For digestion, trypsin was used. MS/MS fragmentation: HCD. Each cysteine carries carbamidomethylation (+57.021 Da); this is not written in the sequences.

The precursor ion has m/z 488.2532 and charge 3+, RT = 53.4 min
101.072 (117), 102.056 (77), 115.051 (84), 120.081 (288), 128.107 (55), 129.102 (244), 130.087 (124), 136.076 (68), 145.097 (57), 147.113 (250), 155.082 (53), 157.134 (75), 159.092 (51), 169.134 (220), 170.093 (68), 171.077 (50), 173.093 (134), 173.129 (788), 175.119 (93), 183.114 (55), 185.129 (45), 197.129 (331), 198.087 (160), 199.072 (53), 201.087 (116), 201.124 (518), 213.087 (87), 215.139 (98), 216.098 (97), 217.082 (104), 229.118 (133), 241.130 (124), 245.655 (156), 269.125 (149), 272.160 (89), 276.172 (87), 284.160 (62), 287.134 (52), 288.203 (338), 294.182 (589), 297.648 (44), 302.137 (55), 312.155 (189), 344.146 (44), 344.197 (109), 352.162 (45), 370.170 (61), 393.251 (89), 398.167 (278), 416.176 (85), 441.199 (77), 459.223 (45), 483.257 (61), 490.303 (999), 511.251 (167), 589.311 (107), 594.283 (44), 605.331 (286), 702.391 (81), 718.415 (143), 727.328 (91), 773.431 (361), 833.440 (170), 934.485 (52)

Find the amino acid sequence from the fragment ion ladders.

The precursor at m/z 488.2532, charge 3+, has a neutral mass of 1461.738 Da.

y series read C-terminus first; origin at water plus a proton (19.018):
y1 147.113: +128.095 = K
y2 294.182: +147.069 = F
y3 393.251: +99.069 = V
y4 490.303: +97.052 = P
y5 605.331: +115.028 = D
y6 718.415: +113.084 = L/I
y7 833.440: +115.025 = D
y8 934.485: +101.045 = T
Gap from the last y ion to MH+: 528.26 = residues not identified by this step

b ladder (N-terminus first), start = proton (1.007):
b ion 115.051: +114.044 = a mass that would fit N, or G + G
b ion 216.098: +101.047 = T
b ion 287.134: +71.036 = A
b ion 416.176: +129.042 = E

Across the two ladders, b 416.176 to the complement of y 934.485: 113.09 = L/I

From these steps alone: <gap 114.044>TAELTDLDPVFK. L is written for L/I.

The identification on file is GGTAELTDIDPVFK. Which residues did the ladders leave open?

GG accounts for the 114.044 gap (calc. 114.043).
Total: 1461.735 Da calculated, 1461.738 Da from the precursor.

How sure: confident, 99%
Interpreted peaks: 102.06: imm E, 115.05: b(2), 120.08: imm F, 129.10: y(1)-18, 130.09: y(1)-17, 145.10: internal-TA-28, 147.11: y(1), 155.08: internal-TA-18, 173.09: internal-TA, 197.13: y(3)(2+), 198.09: b(3)-18, 199.07: internal-TD-18, 201.09: internal-AE, 201.12: internal-DI-28, 213.09: internal-DP, 215.14: internal-LT, 216.10: b(3), 217.08: internal-TD, 229.12: internal-DI, 245.66: y(4)(2+), 269.13: b(4)-18, 276.17: y(2)-18, 287.13: b(4), 294.18: y(2), 302.14: internal-TAE, 312.16: internal-DPV, 344.15: internal-DID, 344.20: internal-PVF, 393.25: y(3), 398.17: b(5)-18, 416.18: b(5), 441.20: internal-DIDP, 459.22: internal-DPVF, 490.30: y(4), 511.25: b(6)-18, 605.33: y(5), 718.42: y(6), 727.33: b(8)-18, 833.44: y(7), 934.49: y(8)